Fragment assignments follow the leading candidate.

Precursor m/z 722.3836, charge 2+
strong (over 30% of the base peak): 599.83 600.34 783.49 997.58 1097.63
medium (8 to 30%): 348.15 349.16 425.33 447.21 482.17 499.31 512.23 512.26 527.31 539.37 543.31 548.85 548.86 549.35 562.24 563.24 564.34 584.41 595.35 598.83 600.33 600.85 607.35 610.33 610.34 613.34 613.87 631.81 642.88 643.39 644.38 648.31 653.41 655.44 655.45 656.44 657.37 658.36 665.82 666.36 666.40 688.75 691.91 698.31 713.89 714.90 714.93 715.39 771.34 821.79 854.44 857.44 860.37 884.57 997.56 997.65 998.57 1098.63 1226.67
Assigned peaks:
mz,ion
584.41,y5
655.44,y6 +A
783.49,y7 +Q
997.58,y9 +DV
499.31,y9++
613.34,y11++ +EV
348.15,b3 +SME
447.21,b4 +V
562.24,b5 +D
860.37,b8 +VQA
643.39,b6-H2O
771.34,b7-H2O
Best candidate: SMEVDVQAPRAKL (very strong, 99%)
Modified residues: none
Molecular formula: C61H106N18O20S
Error: -1.7 ppm
Bond coverage: 7 of 12
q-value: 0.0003
Protein match: Protein AHNAK2 (AHNAK2, Q8IVF2)
Cleavage: one end was not made by the enzyme

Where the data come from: Organism of origin: Homo sapiens. Retina homogenised, reduced/alkylated, in-solution digestion with trypsin, chymotrypsin or LysC+AspN; Evosep One C18 (30 samples/day), timsTOF Pro 2, positive mode dda-PASEF. Sample conditions: material: neural retina; clinical group: healthy (no visual impairment). Protease for the digest: chymotrypsin. Instrument of acquisition: timsTOF Pro 2. MS2 resolution: low (0.5 m/z tolerance).